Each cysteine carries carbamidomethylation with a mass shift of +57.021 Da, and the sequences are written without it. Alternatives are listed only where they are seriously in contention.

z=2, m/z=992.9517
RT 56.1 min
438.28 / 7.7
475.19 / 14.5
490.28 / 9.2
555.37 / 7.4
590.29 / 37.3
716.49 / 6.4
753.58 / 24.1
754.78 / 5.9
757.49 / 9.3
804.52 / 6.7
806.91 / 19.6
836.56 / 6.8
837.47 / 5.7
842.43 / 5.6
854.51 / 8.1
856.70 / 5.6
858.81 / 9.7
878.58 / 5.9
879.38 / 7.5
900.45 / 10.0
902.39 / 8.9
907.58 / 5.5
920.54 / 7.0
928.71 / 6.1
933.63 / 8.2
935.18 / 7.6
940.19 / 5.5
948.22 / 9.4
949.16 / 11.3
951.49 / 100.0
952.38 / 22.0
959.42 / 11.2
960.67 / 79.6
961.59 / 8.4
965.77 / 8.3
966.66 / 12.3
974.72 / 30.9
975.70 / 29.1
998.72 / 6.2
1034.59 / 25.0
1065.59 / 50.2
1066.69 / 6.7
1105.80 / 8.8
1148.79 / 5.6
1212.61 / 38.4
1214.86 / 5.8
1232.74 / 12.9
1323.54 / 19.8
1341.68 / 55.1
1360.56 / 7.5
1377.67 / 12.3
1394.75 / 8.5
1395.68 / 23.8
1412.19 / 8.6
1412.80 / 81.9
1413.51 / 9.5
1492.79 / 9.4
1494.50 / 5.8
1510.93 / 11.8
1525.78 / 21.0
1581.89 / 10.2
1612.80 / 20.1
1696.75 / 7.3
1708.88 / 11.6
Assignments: 475.19 y4, 555.37 b6-H2O, 590.29 y5, 753.58 y6, 754.78 y6 M+1, 806.91 y14++, 836.56 y7-H2O, 854.51 y7, 856.70 y15++, 920.54 b9, 951.49 y8, 952.38 y8 M+1, 1034.59 b10, 1065.59 y9, 1066.69 y9 M+1, 1212.61 y10, 1232.74 b12, 1323.54 y11-H2O, 1341.68 y11, 1377.67 b13-H2O, 1394.75 y12-H2O, 1395.68 b13 or y12-NH3, 1412.80 y12, 1492.79 b14-H2O, 1510.93 b14, 1525.78 y13, 1581.89 b15, 1612.80 y14, 1696.75 b16
Ranking:
* VSSVSIAEM(ox)NPTYDADNR	99%
Formula: C81H129N23O33S | Matched intensity: 63% | Cleavages seen: 14 of 17 | Taxon: Staphylococcus aureus | Neutral mass: 1983.889 Da

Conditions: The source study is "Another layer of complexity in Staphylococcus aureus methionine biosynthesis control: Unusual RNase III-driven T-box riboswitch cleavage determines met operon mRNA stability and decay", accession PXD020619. Sample species: Staphylococcus aureus subsp. aureus str. Newman. enzyme=trypsin. Note that fragmentation was by CID. MS2 resolution: low (0.5 m/z tolerance).